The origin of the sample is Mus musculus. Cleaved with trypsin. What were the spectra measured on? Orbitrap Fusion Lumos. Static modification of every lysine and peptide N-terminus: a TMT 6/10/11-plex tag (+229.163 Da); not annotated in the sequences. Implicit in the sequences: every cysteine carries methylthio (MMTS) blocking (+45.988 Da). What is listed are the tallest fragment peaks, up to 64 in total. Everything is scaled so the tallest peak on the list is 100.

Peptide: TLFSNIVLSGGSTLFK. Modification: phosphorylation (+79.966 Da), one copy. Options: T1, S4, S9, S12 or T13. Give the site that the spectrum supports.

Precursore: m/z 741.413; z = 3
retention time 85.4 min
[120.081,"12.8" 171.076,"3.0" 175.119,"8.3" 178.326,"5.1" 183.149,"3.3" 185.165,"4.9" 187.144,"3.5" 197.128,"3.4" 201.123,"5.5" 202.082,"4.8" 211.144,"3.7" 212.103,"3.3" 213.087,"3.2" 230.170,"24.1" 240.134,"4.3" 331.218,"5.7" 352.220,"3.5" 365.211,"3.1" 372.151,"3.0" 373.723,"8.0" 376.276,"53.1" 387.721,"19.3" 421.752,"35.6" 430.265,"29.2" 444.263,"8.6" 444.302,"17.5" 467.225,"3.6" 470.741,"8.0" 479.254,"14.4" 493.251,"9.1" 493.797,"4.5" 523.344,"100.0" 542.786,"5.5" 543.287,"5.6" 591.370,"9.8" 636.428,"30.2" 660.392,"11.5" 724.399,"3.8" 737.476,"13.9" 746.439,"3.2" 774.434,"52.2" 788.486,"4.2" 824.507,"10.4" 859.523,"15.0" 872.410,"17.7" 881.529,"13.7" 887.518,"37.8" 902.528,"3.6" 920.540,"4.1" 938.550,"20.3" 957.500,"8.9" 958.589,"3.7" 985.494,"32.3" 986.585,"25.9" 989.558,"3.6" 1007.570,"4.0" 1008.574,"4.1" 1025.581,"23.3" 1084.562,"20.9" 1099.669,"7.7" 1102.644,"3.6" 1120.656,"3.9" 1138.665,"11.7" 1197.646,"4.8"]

S4 fits b1 at 331.218, b2 at 444.302 and b3 at 591.370; the alternative, T1, fails to. A fit to b6 at 985.494, y8 at 1025.581 and b7 at 1084.562 is obtained with S4 and not with S9. Evidence: b6 at 985.494, y8 at 1025.581 and b7 at 1084.562. Fits S4. Does not fit S12. The site is S4: TLFS[Phospho]NIVLSGGSTLFK.

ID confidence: 99%
Peak labels: Imm-F at 120.081 | internal LS at 201.123 | internal SGG at 202.082 | whole tag at 230.170 | b1 at 331.218 | y1 at 376.276 | b2 at 444.302 | y2 at 523.344 | b3 at 591.370 | y3 at 636.428 | b4-H3PO4 at 660.392 | y4 at 737.476 | b5-H3PO4 at 774.434 | y5 at 824.507 | b5 at 872.410 | y6 at 881.529 | b6-H3PO4 at 887.518 | y7-H2O at 920.540 | y7 at 938.550 | a6 at 957.500 | b6 at 985.494 | b7-H3PO4 at 986.585 | y8-H2O at 1007.570 | y8-H2O+i at 1008.574 | y8 at 1025.581 | b7 at 1084.562 | b8-H3PO4 at 1099.669 | y9-H2O at 1120.656 | y9 at 1138.665 | b8 at 1197.646